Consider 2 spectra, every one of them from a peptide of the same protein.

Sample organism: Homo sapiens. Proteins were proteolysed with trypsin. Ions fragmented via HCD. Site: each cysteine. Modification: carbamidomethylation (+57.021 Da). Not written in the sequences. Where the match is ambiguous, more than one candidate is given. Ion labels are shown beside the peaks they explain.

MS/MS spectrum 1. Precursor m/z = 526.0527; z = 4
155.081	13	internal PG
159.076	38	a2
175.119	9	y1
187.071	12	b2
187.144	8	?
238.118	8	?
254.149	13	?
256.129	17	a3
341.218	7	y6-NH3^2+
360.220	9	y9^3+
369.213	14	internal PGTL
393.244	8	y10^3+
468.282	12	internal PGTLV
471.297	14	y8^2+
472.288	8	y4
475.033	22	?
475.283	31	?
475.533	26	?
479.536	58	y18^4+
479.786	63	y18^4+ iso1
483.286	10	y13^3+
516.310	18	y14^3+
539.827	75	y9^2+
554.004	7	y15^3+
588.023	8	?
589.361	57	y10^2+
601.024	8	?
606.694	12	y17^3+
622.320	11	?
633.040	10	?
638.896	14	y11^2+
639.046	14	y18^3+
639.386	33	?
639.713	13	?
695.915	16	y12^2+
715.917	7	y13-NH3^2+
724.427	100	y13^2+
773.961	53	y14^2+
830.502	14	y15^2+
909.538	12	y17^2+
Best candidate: DAPGTLVGNVVHSRIISPLR
Estimated confidence: very strong, 99%

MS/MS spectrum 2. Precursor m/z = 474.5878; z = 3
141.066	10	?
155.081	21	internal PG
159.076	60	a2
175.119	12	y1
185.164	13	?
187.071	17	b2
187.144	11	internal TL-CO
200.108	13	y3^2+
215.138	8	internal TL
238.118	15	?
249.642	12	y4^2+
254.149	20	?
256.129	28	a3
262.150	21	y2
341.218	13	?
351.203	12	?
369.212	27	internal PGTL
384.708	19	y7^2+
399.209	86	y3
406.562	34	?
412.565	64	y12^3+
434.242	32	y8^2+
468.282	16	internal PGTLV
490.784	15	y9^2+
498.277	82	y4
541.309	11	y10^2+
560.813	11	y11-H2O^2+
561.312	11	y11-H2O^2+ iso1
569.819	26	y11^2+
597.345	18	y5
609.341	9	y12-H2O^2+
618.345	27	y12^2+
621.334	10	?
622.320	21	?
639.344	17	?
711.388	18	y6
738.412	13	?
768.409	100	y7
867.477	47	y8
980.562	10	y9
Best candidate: DAPGTLVGNVVHSR
Estimated confidence: very strong, 99%

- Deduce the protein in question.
  Neurexophilin-2 (NXPH2, O95156).

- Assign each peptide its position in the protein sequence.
  DAPGTLVGNVVHSR (38-51), DAPGTLVGNVVHSRIISPLR (38-57).

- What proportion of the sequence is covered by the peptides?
  20/264 residues (8%).